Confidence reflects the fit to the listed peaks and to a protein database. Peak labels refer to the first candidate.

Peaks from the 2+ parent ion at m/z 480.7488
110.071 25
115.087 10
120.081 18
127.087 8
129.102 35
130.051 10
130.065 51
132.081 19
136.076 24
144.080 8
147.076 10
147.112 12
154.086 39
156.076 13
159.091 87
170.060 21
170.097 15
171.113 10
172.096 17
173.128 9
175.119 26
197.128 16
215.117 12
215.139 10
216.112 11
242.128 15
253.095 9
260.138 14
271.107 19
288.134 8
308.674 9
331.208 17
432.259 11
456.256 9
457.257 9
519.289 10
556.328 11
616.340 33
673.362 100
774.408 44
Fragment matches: 175.119 y1; 331.208 y3; 432.259 y4; 519.289 y5; 616.340 y6; 308.674 y6^2; 673.362 y7; 774.408 y8; 288.134 b2; 260.138 a2; 159.091 immonium W
Putative IDs:
#1 WTGPSTGVR (99%)
Modifications: none
Monoisotopic mass: 959.4825 Da
Intensity explained: 43%
Backbone bonds with an ion: 7 of 8

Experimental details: Species of origin: Homo sapiens. Conditions of this sample: material: sweat. How were the ions fragmented? By HCD.